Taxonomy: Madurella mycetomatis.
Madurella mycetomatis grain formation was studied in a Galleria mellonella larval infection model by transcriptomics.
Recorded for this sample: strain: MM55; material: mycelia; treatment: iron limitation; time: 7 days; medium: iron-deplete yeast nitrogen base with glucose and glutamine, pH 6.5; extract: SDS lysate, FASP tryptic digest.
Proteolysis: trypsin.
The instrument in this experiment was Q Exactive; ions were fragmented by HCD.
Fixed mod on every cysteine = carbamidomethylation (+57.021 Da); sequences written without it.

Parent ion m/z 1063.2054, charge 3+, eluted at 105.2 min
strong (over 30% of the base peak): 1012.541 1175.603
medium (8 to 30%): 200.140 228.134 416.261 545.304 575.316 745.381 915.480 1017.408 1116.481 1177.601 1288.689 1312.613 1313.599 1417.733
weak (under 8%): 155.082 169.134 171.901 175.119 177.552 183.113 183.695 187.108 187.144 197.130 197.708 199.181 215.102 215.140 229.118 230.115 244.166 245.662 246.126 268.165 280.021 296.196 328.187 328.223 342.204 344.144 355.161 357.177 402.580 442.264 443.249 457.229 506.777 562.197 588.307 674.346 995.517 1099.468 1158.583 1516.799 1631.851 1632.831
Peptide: NLETNTDNDVLTILDVEIYPGLAEEGLAR, 0.99
Elemental formula: C138H223N35O51; Matched intensity: 74%; From protein: Isoleucine--tRNA ligase, cytoplasmic (MMYC01_202023, A0A175WCW8); Residues: 956-984; Protein's organism: Madurella mycetomatis; Observed mass: 3186.594 Da
Annotated peaks: 155.08: internal-PG, 175.12: y1, 187.11: internal-DV-CO, 187.14: internal-LT-CO, 197.13: internal-LT-H2O, 200.14: a2, 215.10: internal-DV, 215.14: internal-LT, 228.13: b2, 229.12: internal-LD, 268.17: internal-PGL, 328.19: internal-DVL, 328.22: internal-LTI, 342.20: internal-ILD, 344.14: internal-DVE, 357.18: b3, 416.26: y4, 443.25: internal-TILD, 457.23: internal-LDVE, 506.78: y10++, 545.30: y5, 588.31: y11++, 674.35: y6, 745.38: y7, 995.52: y10-NH3, 1012.54: y10, 1017.41: b9, 1116.48: b10, 1158.58: y11-NH3, 1175.60: y11, 1288.69: y12, 1417.73: y13, 1516.80: y14